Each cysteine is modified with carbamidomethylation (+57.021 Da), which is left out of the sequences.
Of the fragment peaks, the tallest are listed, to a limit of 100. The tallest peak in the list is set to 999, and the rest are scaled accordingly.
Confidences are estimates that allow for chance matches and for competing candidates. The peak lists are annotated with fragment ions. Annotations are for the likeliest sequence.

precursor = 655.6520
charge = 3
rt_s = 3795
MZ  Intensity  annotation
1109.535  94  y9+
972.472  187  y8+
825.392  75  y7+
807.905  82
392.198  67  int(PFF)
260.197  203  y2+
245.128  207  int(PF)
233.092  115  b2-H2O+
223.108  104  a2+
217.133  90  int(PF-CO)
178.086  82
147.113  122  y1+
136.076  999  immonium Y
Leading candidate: YSTPFFLHFASDYEIK - 90%
Mods: none
Mass error: -0.7 ppm
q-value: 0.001
Protein: 2-oxoglutarate-dependent ethylene/succinate-forming enzyme (CCNA_00200, A0A0H3C4P2)
Protein positions: 262-277
Species: Caulobacter vibrioides

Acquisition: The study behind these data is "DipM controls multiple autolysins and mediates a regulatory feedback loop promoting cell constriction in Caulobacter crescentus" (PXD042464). Sample species: Caulobacter vibrioides. Sample conditions: strain: NA1000 derivative; material: cells; extract: anti-FLAG co-immunoprecipitation after formaldehyde crosslinking. Digest: trypsin. Instrument and fragmentation method: Q Exactive Plus, HCD.